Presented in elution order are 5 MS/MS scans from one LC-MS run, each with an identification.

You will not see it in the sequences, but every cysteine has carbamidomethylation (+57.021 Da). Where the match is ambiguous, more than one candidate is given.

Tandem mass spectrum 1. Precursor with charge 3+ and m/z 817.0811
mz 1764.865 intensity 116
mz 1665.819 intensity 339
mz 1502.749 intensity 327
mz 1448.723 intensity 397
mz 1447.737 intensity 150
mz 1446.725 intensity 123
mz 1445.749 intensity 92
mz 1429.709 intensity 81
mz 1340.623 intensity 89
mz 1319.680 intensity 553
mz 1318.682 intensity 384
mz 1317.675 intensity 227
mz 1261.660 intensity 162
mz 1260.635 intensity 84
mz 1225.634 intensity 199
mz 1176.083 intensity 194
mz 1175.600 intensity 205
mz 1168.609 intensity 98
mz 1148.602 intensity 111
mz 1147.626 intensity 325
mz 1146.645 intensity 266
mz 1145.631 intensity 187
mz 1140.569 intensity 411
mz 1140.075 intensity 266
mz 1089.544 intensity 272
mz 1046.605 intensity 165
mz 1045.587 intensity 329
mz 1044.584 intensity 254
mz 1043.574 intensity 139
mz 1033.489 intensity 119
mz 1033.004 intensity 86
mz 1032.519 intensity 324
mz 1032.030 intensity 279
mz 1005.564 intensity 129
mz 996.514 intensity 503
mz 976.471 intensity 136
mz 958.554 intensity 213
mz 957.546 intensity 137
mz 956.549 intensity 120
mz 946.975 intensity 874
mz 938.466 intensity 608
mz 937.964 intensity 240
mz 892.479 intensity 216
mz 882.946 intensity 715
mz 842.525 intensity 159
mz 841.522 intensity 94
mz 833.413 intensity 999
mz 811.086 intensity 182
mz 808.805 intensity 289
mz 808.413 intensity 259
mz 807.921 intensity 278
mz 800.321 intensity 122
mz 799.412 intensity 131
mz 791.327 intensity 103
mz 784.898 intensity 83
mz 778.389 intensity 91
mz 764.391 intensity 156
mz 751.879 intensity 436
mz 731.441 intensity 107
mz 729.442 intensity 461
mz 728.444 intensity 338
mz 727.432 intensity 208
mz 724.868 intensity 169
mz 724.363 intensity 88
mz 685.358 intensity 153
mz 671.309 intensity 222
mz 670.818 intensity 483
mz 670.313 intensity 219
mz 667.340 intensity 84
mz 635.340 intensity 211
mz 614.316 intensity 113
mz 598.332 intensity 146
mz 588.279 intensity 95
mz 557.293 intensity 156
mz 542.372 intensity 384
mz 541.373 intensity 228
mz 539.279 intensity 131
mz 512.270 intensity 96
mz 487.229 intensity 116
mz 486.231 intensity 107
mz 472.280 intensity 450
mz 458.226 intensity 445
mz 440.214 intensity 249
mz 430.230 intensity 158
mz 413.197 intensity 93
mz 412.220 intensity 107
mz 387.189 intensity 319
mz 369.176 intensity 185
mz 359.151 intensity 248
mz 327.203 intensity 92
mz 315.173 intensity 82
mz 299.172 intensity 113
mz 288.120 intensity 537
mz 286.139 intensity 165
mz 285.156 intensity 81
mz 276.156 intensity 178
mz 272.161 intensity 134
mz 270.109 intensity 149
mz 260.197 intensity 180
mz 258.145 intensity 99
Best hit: VATDAVQVYGGYGYIKEYPVEK (confident)
Formula: C114H169N25O35 | Precursor mass error: +0.1 ppm | Protein's organism: Myxococcus xanthus
Peak identities:
258.145 y2-H2O
270.109 ATD-H2O internal
272.161 b3
276.156 y2
286.139 DAV internal
288.120 ATD internal
299.172 AVQ internal
327.203 VQV internal
369.176 b4-H2O
387.189 b4
430.230 a5
440.214 b5-H2O
458.226 b5
472.280 y4
539.279 b6-H2O
557.293 b6
635.340 y5
667.340 b7-H2O
685.358 b7
751.879 y13++
764.391 y6
811.086 parent-H2O+++
833.413 y14++
882.946 y15++
892.479 y7
937.964 y16-H2O++
938.466 y16-NH3++
946.975 y16++
996.514 y17++
1005.564 y8
1032.030 y18++
1089.544 y19++
1140.075 y20++
1140.569 y20++ isotope
1168.609 y9
1175.600 y21++
1225.634 y10
1445.749 y12
1502.749 y13
1665.819 y14
1764.865 y15

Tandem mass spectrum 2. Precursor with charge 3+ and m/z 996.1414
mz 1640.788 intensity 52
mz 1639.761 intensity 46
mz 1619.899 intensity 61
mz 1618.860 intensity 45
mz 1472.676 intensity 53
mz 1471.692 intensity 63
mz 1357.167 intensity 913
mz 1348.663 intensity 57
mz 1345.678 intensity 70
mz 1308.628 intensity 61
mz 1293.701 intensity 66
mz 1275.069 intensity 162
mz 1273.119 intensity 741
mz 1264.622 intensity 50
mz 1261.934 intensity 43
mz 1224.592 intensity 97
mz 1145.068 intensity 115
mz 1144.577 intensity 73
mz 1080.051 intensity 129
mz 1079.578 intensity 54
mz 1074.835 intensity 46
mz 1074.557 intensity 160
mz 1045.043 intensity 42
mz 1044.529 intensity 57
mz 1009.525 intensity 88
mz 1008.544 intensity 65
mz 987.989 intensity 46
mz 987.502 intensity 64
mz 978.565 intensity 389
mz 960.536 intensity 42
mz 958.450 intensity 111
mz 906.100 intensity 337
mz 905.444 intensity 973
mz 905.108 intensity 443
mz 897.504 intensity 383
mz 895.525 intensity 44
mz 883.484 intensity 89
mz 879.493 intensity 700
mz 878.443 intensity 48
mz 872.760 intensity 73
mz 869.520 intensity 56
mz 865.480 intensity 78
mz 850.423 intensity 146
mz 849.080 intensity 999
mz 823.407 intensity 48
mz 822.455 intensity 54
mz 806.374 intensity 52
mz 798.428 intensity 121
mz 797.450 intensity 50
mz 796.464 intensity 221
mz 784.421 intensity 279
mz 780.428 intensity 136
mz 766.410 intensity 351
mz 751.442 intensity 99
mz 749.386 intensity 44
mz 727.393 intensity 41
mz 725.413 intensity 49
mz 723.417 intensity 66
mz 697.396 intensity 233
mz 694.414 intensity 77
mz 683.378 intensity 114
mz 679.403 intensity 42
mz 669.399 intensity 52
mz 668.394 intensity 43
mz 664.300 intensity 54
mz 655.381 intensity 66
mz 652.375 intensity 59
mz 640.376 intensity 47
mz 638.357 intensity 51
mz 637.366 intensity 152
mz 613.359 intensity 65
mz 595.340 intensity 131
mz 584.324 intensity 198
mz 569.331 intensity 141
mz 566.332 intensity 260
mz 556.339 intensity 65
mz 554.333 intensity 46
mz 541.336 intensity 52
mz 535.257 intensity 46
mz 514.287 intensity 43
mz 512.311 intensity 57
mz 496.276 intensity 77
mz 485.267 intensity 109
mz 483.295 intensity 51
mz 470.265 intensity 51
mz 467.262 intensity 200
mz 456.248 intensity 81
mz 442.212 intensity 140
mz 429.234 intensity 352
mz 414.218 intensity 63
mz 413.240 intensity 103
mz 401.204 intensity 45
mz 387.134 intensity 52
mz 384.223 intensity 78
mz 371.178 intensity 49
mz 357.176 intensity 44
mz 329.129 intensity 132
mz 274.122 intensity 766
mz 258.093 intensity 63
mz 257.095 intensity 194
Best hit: LCPAPCEAACVLAIDRDPVTIEQMEK (probable)
Formula: C125H208N34O42S4 | Precursor mass error: -1.5 ppm | Protein's organism: Myxococcus xanthus
Peak identities:
274.122 b2
329.129 CPA internal
371.178 b3
387.134 PCE internal
413.240 LAID internal
414.218 a4
442.212 b4
535.257 y4
664.300 y5
872.760 y23+++
878.443 y7
905.108 y24+++
905.444 y24+++ isotope
958.450 y25+++
1044.529 y18++
1074.557 y9
1080.051 y19++
1144.577 y20++
1224.592 y21++
1264.622 y22-NH3++
1273.119 y22++
1308.628 y23++
1345.678 y11
1348.663 y24-NH3++
1357.167 y24++

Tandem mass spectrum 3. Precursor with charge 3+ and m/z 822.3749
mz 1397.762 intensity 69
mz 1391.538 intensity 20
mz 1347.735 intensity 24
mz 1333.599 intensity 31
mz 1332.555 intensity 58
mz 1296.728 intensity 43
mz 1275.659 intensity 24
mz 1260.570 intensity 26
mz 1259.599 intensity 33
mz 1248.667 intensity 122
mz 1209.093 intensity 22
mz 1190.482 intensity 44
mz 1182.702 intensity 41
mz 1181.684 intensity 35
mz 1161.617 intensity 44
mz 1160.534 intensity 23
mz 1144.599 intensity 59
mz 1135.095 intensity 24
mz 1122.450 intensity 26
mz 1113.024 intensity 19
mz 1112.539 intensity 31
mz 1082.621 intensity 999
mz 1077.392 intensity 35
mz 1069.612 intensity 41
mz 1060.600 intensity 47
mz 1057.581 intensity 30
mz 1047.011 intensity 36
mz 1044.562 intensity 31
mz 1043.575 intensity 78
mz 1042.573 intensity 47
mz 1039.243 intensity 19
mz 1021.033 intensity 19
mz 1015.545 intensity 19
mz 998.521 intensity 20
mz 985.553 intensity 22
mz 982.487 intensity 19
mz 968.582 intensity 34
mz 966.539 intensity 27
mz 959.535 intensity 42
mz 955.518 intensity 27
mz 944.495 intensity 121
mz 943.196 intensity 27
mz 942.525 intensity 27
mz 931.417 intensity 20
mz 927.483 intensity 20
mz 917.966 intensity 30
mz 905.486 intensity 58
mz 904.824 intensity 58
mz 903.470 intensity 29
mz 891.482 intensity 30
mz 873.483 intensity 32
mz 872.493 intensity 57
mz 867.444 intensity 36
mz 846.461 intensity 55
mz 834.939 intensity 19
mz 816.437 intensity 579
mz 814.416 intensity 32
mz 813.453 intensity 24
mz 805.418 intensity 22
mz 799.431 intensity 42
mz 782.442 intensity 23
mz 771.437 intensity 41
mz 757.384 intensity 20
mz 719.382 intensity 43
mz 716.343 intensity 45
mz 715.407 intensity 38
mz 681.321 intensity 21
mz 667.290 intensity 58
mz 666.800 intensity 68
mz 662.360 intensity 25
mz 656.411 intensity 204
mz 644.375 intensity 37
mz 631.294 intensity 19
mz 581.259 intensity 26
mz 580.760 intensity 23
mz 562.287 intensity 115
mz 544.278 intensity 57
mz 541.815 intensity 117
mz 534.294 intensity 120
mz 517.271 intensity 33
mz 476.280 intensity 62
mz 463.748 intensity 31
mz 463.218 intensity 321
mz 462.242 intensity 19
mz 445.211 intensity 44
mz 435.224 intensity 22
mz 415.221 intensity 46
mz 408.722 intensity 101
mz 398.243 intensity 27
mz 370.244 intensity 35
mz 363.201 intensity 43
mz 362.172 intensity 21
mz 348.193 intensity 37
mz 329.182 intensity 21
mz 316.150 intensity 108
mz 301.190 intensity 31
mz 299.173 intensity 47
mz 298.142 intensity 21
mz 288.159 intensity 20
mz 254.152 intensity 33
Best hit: GSDM[Oxidation]TYGEYGLMSLQPGWITSR (probable)
Formula: C107H161N27O36S2 | Precursor mass error: -0.4 ppm | Protein's organism: Myxococcus xanthus
Peak identities:
329.182 SLQ internal
363.201 y3
408.722 y7++
463.218 EYGL internal
463.748 y8-H2O++
476.280 y4
662.360 y5
719.382 y6
816.437 y7
927.483 y8-NH3
944.495 y8
1057.581 y9
1077.392 b10
1144.599 y10
1190.482 b11
1275.659 y11

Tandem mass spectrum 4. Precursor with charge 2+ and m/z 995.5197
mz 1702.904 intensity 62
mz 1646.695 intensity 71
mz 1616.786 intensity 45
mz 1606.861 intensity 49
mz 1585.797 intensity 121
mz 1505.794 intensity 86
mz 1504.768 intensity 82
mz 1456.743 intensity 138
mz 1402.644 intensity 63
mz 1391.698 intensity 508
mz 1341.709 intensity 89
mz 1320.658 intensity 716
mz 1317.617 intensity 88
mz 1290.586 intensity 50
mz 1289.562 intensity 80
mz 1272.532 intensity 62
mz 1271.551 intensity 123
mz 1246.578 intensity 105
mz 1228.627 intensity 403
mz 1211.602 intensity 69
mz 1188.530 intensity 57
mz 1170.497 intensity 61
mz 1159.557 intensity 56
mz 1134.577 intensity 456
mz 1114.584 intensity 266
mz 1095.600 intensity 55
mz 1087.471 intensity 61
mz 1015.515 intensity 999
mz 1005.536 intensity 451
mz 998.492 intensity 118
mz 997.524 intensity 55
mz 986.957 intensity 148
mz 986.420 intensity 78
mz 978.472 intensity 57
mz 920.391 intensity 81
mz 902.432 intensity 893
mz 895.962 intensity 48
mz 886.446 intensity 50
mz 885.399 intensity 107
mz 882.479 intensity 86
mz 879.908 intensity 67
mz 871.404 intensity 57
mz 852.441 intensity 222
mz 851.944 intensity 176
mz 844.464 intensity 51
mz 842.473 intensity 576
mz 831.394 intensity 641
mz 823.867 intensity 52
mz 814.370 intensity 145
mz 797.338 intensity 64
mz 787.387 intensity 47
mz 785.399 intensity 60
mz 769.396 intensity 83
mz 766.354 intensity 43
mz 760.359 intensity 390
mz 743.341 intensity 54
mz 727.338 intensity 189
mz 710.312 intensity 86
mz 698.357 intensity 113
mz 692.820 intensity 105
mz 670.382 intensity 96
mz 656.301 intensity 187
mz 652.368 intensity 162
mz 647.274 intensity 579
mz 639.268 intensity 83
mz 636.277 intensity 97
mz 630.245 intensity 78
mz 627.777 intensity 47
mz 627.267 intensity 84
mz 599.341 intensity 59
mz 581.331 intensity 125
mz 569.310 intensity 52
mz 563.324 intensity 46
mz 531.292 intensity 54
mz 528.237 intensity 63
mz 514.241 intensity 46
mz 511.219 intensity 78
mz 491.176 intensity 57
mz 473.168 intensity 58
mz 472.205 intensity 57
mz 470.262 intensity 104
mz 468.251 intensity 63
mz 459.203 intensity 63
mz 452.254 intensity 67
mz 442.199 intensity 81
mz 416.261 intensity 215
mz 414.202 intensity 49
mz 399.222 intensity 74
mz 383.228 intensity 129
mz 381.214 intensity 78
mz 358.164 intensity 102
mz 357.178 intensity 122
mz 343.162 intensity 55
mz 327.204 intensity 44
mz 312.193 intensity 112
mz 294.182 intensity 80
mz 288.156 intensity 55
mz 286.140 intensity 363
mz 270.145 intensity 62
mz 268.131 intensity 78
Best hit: SLSPTLAWEYPTLDGLAR (confident)
Formula: C91H140N22O28 | Precursor mass error: +2.1 ppm | Protein's organism: Myxococcus xanthus
Peak identities:
270.145 b3-H2O
288.156 b3
294.182 PTL-H2O internal
312.193 PTL internal
383.228 PTLA internal
399.222 LSPT internal
416.261 y4
468.251 b5-H2O
531.292 y5
569.310 PTLAW internal
581.331 b6-H2O
599.341 b6
652.368 b7-H2O
670.382 b7
842.473 y8
851.944 y15++
852.441 y15++ isotope
886.446 y16-H2O++
1005.536 y9
1134.577 y10
1320.658 y11
1391.698 y12
1504.768 y13
Probably co-isolated: DVAAGNQASGDTTTLEDLNVLAALRQNDD (3+, m/z 996.48): b3 286.140, b4 357.178, b5 414.202, y4 491.176, y5 647.274, b7 656.301, b8 727.338, y6 760.359, b9 814.370, y7 831.394, y8 902.432, b11 986.420, y9 1015.515, b12 1087.471, y10 1114.584, y11 1228.627, b14 1289.562, y12 1341.709, b15 1402.644, y13 1456.743

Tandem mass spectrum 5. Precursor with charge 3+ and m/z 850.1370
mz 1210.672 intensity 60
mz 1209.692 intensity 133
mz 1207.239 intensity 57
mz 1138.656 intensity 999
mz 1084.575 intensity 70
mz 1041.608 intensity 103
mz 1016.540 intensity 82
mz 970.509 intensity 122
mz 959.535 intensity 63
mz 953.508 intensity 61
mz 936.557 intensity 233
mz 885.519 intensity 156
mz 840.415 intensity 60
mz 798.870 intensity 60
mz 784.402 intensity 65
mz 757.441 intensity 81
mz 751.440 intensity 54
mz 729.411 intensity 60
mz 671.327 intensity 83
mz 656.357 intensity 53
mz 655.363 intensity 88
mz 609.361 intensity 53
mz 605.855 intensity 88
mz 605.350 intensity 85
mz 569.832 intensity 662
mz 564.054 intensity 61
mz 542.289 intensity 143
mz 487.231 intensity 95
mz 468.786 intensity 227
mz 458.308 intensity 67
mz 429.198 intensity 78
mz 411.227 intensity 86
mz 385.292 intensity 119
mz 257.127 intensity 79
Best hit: IELGEIESVLQQAPGVQEAVVLAR (probable)
Formula: C112H190N30O37 | Precursor mass error: -0.6 ppm | Protein's organism: Myxococcus xanthus
Peak identities:
429.198 ELGE internal
458.308 y4
569.832 y11++
605.350 y12++
605.855 y12++ isotope
655.363 b6
784.402 b7
885.519 y8
970.509 b9
1041.608 y10
1138.656 y11
1209.692 y12

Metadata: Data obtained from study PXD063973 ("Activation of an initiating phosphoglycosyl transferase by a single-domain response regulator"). The sample analysed here came from Myxococcus xanthus DK 1622. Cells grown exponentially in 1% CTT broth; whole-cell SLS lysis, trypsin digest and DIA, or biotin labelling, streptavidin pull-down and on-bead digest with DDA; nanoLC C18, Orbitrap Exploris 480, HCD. Sample conditions: strain: DK1622 background; material: cells. Proteolysis was carried out with trypsin. Instrument and fragmentation method: Orbitrap Exploris 480, HCD.